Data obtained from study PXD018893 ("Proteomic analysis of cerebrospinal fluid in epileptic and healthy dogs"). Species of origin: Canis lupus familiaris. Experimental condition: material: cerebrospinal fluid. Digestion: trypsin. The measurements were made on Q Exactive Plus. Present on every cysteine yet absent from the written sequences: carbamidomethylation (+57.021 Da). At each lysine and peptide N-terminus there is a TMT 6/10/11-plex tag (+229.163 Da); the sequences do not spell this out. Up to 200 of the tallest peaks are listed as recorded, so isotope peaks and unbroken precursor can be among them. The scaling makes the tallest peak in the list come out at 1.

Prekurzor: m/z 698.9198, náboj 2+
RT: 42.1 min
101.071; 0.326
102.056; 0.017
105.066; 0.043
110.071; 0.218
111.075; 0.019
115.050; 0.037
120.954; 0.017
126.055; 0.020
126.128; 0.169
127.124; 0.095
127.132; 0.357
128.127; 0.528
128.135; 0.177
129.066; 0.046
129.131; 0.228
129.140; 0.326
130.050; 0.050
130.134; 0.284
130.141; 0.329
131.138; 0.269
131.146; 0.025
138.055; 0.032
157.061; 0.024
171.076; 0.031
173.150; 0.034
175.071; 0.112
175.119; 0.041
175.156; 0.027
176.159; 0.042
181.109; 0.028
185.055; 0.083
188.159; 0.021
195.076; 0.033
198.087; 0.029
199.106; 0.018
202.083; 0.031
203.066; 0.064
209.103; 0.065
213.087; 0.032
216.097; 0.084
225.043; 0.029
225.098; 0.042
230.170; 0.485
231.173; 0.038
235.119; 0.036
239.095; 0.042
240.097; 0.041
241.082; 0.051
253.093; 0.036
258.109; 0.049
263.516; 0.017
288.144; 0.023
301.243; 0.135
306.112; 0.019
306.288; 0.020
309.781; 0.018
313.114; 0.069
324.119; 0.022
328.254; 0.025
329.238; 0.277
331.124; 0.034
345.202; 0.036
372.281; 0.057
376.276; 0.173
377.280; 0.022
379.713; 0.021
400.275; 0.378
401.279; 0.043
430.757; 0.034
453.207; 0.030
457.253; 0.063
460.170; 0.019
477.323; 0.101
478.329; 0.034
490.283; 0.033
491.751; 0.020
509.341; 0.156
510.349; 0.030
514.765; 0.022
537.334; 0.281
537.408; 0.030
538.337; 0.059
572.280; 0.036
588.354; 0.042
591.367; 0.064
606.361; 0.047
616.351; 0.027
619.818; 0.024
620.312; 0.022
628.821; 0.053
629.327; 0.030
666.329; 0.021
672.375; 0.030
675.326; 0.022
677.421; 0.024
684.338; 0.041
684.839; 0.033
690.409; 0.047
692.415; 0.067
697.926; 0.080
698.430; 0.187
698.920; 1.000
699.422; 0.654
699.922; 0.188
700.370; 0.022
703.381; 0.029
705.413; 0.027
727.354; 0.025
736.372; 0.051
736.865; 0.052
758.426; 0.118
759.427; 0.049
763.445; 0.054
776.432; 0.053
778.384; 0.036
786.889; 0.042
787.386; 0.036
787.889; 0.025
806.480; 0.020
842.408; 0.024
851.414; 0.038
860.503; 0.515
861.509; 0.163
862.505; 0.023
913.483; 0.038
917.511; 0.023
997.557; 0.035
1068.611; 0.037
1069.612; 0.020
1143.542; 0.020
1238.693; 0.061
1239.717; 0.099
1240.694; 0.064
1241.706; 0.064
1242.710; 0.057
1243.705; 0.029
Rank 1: VAHPATNTK [99%]
Mods: only the fixed ones; Chemical formula: C56[13C]8H107N15[15N]2O17; Intensity explained: 70%; Bond coverage: 8 of 8; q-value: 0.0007; Order not shown by the fragments: none
Peaks accounted for: 698.920: p++, 699.422: p++ isotope, 128.127: reporter ion, 860.503: y6+, 230.170: intact tag, 400.275: b2+, 127.132: reporter ion, 130.141: reporter ion, 129.140: reporter ion, 130.134: reporter ion, 537.334: b3+, 329.238: b1+, 131.138: reporter ion, 129.131: reporter ion, 110.071: imm(H), 699.922: p++ 2nd isotope, 128.135: reporter ion, 376.276: y1+, 126.128: reporter ion, 861.509: y6+ isotope, 509.341: a3+, 301.243: a1+, 477.323: y2+, 127.124: reporter ion, 216.097: int TN, 692.415: y4+, 209.103: int AH, 591.367: y3+, 538.337: b3+ isotope, 372.281: a2+, 763.445: y5+, 690.409: p-NH3++, 401.279: b2+ isotope, 231.173: intact tag isotope, 1068.611: y8+, 235.119: int HP, 997.557: y7+, 478.329: y2+ isotope, 430.757: y6++, 490.283: y7-H2O++, 510.349: a3+ isotope, 198.087: int TN-H2O, 181.109: int AH-CO, 705.413: b5+, 131.146: reporter ion, 862.505: y6+ 2nd isotope, 377.280: y1+ isotope, 806.480: b6+, 1069.612: y8+ isotope, 111.075: imm(H) isotope